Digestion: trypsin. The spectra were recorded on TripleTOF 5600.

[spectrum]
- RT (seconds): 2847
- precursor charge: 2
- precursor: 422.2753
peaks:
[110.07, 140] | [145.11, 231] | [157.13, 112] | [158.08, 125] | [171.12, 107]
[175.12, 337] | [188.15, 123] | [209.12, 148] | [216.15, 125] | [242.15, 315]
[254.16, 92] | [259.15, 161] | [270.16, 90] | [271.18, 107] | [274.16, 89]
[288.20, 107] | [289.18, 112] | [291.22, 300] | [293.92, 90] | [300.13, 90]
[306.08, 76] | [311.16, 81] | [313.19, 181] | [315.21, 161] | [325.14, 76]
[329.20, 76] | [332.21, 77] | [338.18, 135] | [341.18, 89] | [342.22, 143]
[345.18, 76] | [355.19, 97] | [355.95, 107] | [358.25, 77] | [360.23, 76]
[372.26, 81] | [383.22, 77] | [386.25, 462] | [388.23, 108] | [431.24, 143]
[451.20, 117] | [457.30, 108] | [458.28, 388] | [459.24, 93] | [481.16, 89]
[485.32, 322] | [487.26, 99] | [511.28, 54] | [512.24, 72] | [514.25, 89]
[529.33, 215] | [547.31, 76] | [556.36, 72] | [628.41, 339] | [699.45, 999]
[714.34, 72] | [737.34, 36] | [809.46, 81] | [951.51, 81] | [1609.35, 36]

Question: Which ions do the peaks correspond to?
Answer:
175.12 → y1
628.41 → y6
216.15 → b1
315.21 → b2
386.25 → b3
485.32 → b4
556.36 → b5
358.25 → a3

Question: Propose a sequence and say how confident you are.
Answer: (itraq4)-AVAVAIR (98%)

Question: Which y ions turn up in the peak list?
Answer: y1 and y6.